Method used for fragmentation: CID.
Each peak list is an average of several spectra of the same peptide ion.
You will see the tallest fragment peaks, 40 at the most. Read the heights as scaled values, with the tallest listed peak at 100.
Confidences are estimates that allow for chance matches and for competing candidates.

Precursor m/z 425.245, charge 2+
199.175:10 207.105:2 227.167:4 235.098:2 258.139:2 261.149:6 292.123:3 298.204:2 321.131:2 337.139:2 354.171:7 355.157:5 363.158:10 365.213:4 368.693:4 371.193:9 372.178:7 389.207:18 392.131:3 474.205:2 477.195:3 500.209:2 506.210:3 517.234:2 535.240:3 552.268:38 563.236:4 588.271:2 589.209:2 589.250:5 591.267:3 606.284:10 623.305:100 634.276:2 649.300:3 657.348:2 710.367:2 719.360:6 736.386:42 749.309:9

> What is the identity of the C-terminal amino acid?
K (lysine).

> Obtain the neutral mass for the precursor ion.
848.475 Da = 2 × (m/z − 1.00728).

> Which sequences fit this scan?
LLAYQNK
Certainty: almost certain

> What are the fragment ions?
y2 261.149, y3 389.207, y4 552.268, y5 623.305, y6 736.386, y6²⁺ 368.693, b2 227.167, b3 298.204, y3-H2O 371.193, y3-NH3 372.178, y4-NH3 535.240, y5-NH3 606.284, y6-NH3 719.360, a2 199.175, internal-AY-CO 207.105, internal-AY 235.098, internal-YQ 292.123, internal-AYQ 363.158, internal-AYQN 477.195

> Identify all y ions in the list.
y2, y3, y4, y5 and y6.